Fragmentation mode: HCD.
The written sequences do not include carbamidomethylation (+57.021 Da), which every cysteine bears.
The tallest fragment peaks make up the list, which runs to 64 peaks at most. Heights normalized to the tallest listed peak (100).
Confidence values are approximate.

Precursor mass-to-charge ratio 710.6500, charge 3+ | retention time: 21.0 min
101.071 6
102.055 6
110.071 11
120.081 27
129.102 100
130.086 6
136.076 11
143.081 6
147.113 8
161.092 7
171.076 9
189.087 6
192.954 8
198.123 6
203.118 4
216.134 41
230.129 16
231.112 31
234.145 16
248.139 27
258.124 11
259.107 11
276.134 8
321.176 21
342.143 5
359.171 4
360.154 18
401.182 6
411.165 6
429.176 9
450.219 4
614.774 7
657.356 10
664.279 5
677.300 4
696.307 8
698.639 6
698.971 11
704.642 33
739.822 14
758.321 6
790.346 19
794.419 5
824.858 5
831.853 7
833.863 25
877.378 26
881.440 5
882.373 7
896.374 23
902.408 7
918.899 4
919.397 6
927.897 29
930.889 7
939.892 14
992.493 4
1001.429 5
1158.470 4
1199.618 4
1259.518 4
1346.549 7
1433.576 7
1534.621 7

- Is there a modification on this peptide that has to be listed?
  Yes. Modification entry: deamidation on N9.

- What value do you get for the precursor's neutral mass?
  Using (m/z − 1.00728) × 3, the mass is 2128.928 Da.

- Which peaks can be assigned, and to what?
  {"y2": 234.145, "y3": 321.176, "y3++": 161.092, "y4": 450.219, "y11++": 614.774, "y12++": 696.307, "y13++": 739.822, "y14++": 790.346, "y15++": 833.863, "y16++": 877.378, "y17++": 927.897, "y18++": 1001.429, "b2": 276.134, "y2-H2O": 216.134, "y15-H2O++": 824.858, "y17-H2O++": 918.899, "y17-NH3++": 919.397, "b2-H2O": 258.124, "b2-NH3": 259.107, "b3-H2O": 359.171, "b3-NH3": 360.154, "b12-H2O++": 664.279, "b14-H2O++": 758.321, "b15-H2O++": 831.853, "b16-H2O++": 896.374, "b17-H2O++": 939.892, "a1": 101.071, "a2": 248.139, "p-H2O+++": 704.642, "int(TS-H2O)": 171.076, "int(TS)": 189.087, "immonium E": 102.055, "immonium F": 120.081, "immonium Y": 136.076}

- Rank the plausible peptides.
  - QFTSSTSYN[Deamidated]RGDSTFESKS 99%

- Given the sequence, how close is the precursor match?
  The calculated value is m/z 710.6468, and the resulting error is +4.5 ppm.